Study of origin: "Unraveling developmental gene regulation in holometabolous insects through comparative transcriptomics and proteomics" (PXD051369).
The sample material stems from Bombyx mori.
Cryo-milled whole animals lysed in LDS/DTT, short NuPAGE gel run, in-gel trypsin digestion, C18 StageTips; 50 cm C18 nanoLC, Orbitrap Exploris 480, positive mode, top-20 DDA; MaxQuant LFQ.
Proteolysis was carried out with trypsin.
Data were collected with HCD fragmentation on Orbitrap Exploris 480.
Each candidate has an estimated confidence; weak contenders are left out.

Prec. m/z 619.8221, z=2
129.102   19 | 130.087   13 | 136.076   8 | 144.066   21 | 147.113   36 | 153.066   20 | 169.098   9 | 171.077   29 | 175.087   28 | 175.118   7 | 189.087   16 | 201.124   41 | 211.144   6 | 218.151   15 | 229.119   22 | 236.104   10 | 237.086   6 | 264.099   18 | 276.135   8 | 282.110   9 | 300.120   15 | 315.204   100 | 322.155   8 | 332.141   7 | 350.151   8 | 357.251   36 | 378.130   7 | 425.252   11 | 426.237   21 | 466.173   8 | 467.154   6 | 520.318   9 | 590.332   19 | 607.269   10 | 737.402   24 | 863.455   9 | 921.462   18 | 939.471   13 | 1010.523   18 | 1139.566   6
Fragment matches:
* 147.11 = y1
* 357.25 = y3
* 520.32 = y4
* 863.46 = y7
* 1010.52 = y8
* 1139.57 = y9
* 229.12 = b2
* 129.10 = y1-H2O
* 130.09 = y1-NH3
* 201.12 = a2
* 378.13 = int(FDD)
* 136.08 = imm(Y)
Match: VEFDDIYPLK [confident]
PTMs: none; Molecular formula: C59H87N11O18; Precursor mass error: +5.3 ppm; Explained intensity: 32%; Bond coverage: 6 of 9; Observed mass: 1237.630 Da; Stretches of unproven order: D4-I6, P8-L9